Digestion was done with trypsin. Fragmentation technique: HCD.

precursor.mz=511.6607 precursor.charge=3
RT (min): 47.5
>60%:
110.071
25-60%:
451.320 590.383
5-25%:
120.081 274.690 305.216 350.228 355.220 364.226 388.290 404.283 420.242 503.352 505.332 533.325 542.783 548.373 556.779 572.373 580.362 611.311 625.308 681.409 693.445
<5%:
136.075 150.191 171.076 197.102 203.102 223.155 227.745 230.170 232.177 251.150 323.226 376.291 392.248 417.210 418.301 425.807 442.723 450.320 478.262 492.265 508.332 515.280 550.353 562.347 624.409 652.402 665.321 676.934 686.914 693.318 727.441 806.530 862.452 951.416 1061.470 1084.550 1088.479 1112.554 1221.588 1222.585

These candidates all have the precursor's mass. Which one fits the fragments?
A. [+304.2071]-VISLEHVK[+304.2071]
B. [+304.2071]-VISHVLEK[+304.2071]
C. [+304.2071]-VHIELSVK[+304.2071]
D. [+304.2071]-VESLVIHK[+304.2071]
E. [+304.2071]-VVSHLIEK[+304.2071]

Best fit: E

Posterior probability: 99%
Fragment matches: 110.071 -> imm(H), 451.320 -> y1+, 590.383 -> b3+, 580.362 -> y2+, 364.226 -> b4++, 693.445 -> y3+, 305.216 -> intact tag, 572.373 -> b3-H2O+, 355.220 -> b4-H2O++, 503.352 -> b2+, 404.283 -> b1+, 727.441 -> b4+, 806.530 -> y4+, 251.150 -> HL internal, 562.347 -> y2-H2O+, 376.291 -> a1+, 223.155 -> HL-CO internal